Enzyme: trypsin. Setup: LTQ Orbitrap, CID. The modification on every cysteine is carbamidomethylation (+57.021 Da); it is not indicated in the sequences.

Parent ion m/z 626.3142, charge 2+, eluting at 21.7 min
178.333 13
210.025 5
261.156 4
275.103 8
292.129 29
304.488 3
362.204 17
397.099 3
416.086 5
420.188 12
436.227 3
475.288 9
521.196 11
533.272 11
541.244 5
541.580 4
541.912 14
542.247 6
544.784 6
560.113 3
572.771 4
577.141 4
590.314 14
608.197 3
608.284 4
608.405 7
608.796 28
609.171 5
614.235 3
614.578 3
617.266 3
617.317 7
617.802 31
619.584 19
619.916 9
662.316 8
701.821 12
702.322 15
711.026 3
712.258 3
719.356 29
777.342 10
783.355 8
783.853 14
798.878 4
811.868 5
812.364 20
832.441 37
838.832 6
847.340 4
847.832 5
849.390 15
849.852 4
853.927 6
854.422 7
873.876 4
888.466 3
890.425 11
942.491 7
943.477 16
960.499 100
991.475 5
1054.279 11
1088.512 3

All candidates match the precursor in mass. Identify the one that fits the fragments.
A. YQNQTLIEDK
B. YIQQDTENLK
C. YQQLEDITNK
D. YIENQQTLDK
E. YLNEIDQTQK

Option C.

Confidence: 0.99
Identified fragments:
261.156,y2
362.204,y3
475.288,y4
590.314,y5
719.356,y6
832.441,y7
960.499,y8
544.784,y9(2+)
292.129,b2
420.188,b3
533.272,b4
662.316,b5
777.342,b6
890.425,b7
991.475,b8
942.491,y8-H2O
943.477,y8-NH3
275.103,b2-NH3
617.802,parent-NH3(2+)